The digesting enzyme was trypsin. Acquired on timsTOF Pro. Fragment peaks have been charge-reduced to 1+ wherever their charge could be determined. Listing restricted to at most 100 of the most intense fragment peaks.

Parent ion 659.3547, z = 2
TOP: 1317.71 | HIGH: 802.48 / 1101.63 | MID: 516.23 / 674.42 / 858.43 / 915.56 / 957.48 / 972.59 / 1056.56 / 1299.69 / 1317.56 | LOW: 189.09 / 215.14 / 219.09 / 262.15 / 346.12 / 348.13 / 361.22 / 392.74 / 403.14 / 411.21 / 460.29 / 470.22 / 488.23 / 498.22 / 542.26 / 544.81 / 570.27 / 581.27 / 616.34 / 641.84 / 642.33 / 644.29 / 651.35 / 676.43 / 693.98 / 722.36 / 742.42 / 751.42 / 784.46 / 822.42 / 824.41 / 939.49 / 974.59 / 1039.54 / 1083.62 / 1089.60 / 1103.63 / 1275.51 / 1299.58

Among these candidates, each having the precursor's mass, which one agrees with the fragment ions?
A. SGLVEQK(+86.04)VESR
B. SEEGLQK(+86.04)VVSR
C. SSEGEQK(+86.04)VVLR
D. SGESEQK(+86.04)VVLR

B = SEEGLQK(+86.04)VVSR. Matched b and y ion counts: 2 for A, 15 for B, 0 for C and 0 for D.

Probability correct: 90%
Ion assignments: 189.09: a2; 262.15: y2; 346.12: b3; 361.22: y3; 392.74: y6-H2O(2+); 403.14: b4; 460.29: y4; 488.23: a5; 498.22: b5-H2O; 516.23: b5; 644.29: b6; 674.42: y5; 784.46: y6-H2O; 802.48: y6; 858.43: b7; 915.56: y7; 939.49: b8-H2O; 957.48: b8; 972.59: y8; 1039.54: b9-NH3; 1056.56: b9; 1083.62: y9-H2O; 1101.63: y9; 1317.71: prec